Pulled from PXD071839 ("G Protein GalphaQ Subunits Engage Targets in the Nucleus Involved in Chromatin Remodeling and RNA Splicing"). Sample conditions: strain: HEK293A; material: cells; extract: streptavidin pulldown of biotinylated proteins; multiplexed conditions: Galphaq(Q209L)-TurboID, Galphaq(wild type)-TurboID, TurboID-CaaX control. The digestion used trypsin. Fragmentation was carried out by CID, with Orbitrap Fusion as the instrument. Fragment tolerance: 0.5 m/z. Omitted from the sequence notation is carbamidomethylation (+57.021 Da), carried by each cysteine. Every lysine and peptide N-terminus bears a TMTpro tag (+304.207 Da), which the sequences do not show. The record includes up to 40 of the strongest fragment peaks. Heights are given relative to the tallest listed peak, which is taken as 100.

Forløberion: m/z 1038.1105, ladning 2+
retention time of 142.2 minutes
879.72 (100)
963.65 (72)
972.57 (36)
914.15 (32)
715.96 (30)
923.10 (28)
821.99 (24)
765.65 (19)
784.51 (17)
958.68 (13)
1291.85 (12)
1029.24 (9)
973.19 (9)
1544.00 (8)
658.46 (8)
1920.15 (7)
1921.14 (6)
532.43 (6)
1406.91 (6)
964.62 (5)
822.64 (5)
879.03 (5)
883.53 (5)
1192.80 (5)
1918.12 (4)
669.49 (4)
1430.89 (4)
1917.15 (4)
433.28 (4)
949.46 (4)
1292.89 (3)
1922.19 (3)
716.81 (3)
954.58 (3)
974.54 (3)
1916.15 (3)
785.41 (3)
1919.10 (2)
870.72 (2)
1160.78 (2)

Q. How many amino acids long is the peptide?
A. 14 residues.

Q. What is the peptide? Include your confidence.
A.
1. GAVHDVKDVLDSVL	very high, 99%

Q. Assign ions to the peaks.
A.
* 1192.80 = y8
* 1291.85 = y9
* 1406.91 = y10
* 1544.00 = y11
* 532.43 = b3
* 669.49 = b4
* 784.51 = b5
* 883.53 = b6
* 658.46 = b7++
* 1430.89 = b8
* 715.96 = b8++
* 765.65 = b9++
* 879.72 = b11++
* 923.10 = b12++
* 972.57 = b13++
* 914.15 = b12-H2O++
* 963.65 = b13-H2O++
* 1916.15 = a13
* 821.99 = y12++ or b10++
* 1029.24 = precursor-H2O++
* 785.41 = b5 iso1
* 1292.89 = y9 iso1

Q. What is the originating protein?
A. Dermcidin (DCD, P81605), residues 97 to 110.

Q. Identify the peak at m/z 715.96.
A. m/z 715.96 is labelled b8++, which refers to the first 8 residues (GAVHDVKD), charge 2+.

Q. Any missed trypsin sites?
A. Cleavage was missed after K7, for a total of 1.